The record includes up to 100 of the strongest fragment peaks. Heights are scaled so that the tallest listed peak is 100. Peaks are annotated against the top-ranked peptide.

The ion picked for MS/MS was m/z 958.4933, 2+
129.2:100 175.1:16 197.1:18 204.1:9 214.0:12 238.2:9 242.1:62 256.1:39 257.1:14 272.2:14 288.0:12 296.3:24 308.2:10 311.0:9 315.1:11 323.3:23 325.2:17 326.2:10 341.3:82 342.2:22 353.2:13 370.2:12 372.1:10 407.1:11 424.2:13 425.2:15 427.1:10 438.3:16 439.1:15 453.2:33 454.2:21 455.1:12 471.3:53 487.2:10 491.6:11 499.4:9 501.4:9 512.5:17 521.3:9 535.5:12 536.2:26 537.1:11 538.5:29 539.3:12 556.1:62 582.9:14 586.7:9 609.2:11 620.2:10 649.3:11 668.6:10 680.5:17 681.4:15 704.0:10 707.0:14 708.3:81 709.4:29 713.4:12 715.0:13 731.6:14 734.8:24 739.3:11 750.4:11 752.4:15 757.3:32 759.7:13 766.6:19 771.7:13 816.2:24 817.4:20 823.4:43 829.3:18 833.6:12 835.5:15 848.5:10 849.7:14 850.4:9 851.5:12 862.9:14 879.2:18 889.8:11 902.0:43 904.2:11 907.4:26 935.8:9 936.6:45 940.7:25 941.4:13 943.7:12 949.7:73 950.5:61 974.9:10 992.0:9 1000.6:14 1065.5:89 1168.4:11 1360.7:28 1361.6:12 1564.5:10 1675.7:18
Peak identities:
| m/z | ion |
|---|---|
| 175.1 | y1 |
| 242.1 | b2 |
| 323.3 | b3-H2O |
| 341.3 | b3 |
| 407.1 | y3 |
| 438.3 | b4-NH3 |
| 536.2 | y4 |
| 537.1 | y4+i |
| 582.9 | y10²⁺ |
| 708.3 | y6 |
| 709.4 | y6+i |
| 752.4 | b7 |
| 823.4 | y7 |
| 833.6 | b8-H2O |
| 851.5 | b8 |
| 902.0 | y16²⁺ |
| 936.6 | y8 |
| 949.7 | p-H2O²⁺ |
| 1065.5 | y9 |
| 1360.7 | y12 |
| 1361.6 | y12+i |
Top candidate: IKVNTPVVEIDGDEMTR
Probability: 99%
PTMs: none
Formula: C81H138N22O29S
Calculated monoisotopic mass: 1914.9721 Da
Bonds covered: 12 of 16
Neutral mass: 1914.972 Da
Order taken from the database: N4-T5, P6-V7, G12-D13, M15-T16

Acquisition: The study's record names Rhizobium sp. Leaf68 and Sphingomonas sp. Leaf257. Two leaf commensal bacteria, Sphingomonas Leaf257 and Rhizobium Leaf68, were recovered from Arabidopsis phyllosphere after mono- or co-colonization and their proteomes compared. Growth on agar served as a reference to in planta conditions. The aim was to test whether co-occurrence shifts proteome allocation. Proteins were digested with trypsin. How were the spectra acquired? On Orbitrap Fusion, using HCD. Fragment masses are of low resolution, good to about 0.5 m/z.